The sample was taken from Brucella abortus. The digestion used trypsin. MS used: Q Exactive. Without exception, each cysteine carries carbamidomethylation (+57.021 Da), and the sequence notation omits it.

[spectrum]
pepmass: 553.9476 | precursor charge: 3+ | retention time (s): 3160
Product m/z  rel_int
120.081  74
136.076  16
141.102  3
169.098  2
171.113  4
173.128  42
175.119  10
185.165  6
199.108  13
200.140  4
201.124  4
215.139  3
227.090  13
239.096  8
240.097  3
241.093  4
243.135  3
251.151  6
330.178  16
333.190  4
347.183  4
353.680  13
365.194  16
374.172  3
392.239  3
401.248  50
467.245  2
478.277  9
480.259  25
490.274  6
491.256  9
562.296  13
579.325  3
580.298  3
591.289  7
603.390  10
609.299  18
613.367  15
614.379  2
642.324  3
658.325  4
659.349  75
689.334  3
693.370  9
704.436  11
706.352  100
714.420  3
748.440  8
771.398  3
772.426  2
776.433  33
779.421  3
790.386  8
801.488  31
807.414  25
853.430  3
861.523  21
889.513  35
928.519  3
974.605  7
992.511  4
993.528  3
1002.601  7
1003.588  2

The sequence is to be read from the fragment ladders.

The 3+ precursor at m/z 553.9476 corresponds to a neutral mass of 1658.821 Da.

Stepping through the y ions from the C-terminus, beginning from water plus a proton (19.018):
y1 175.119: +156.101 = R
y3 333.190: +158.071 = a gap that fits A + S, or G + T (order open)
y4 480.259: +147.069 = F
y5 609.299: +129.040 = E
y6 706.352: +97.053 = P
y7 853.430: +147.078 = F
Mass difference, last y ion to MH+: 806.40 = a stretch of undetermined residues

Stepping through the b ions from the N-terminus, beginning from a proton (1.007):
b(n) 365.194: +364.187 = a stretch of undetermined residues
b(n) 478.277: +113.083 = L/I
b(n) 579.325: +101.048 = T
b(n) 693.370: +114.045 = N
b(n) 807.414: +114.044 = N

Combined: <gap 364.187>LTNNFPEF<gap 158.071>R. These steps give only the mass of each gap. Read L as L or I.

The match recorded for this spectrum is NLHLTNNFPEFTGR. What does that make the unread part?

364.187 = NLH (calculated 364.186)
158.071 = TG (calculated 158.069)
Total: 1658.817 Da calculated, 1658.821 Da from the precursor.

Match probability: 0.99
Annotated peaks:
mz,ion
120.081,imm F
175.119,y1
200.140,a2
215.139,LT internal
251.151,LH internal
333.190,y3
347.183,b6 2+
353.680,y6 2+
365.194,b3
374.172,FPE internal
478.277,b4
480.259,y4
562.296,b5-NH3
579.325,b5
591.289,y5-H2O
609.299,y5
689.334,y6-NH3
693.370,b6
706.352,y6
779.421,a7
790.386,b7-NH3
807.414,b7
853.430,y7
Probably mixed in: RLETLYLLPASQTR [z=3] - y4 491.256, b5 613.367, y6 659.349, b6 776.433, b7 889.513, b8 1002.601